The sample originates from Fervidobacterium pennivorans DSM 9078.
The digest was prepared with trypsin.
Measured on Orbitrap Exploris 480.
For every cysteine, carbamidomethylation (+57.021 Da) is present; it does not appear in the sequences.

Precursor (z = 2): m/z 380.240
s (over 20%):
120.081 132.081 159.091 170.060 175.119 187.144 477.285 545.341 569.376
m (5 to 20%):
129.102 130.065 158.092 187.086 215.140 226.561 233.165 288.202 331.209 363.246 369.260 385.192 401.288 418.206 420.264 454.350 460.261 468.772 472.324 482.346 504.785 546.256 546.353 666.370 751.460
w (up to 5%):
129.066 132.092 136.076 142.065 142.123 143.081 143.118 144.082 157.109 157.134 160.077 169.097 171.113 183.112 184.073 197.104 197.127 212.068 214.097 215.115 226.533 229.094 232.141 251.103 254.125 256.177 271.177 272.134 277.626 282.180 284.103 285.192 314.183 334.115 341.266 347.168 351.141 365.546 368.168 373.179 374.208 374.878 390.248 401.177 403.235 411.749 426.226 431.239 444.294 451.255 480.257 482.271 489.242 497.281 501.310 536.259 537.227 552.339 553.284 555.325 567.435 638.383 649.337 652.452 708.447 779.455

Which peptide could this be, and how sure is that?
1. TITIVGR 98%

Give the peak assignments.
y1-18 157.11
y1-17 158.09
y1 175.12
a2 187.14
b2-18 197.13
y2-17 215.12
b2 215.14
y2 232.14
y3-17 314.18
y3 331.21
y4 444.29
y5 545.34

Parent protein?
Bifunctional protein FolD (folD, H9UE70), residues 150 to 156.

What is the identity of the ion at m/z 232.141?
At m/z 232.141: y2, corresponding to the last 2 residues (GR), charge 1+.